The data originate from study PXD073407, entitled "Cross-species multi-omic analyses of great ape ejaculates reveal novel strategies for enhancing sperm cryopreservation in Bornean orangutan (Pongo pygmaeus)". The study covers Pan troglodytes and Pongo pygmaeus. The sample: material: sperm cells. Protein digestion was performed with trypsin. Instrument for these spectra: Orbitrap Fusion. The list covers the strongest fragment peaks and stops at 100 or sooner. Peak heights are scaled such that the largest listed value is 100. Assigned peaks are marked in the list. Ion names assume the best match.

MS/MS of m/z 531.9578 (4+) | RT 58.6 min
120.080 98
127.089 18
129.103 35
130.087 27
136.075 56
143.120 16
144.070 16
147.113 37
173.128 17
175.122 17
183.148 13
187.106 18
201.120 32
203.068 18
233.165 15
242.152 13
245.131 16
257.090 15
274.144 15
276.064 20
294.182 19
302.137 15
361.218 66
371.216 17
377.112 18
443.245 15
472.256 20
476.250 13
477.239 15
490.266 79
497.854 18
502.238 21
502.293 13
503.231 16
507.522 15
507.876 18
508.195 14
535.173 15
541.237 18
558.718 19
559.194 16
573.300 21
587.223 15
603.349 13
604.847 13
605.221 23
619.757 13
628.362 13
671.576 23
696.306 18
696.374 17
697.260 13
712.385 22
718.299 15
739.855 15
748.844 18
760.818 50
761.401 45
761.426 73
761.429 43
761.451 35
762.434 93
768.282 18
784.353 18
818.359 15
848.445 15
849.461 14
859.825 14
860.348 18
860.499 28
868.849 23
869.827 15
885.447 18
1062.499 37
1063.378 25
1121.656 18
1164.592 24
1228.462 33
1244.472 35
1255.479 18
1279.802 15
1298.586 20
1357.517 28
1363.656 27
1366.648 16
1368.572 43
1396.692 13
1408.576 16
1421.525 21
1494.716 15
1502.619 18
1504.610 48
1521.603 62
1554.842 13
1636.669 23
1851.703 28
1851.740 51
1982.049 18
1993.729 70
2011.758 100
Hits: unassigned
Neutral mass: 2123.802 Da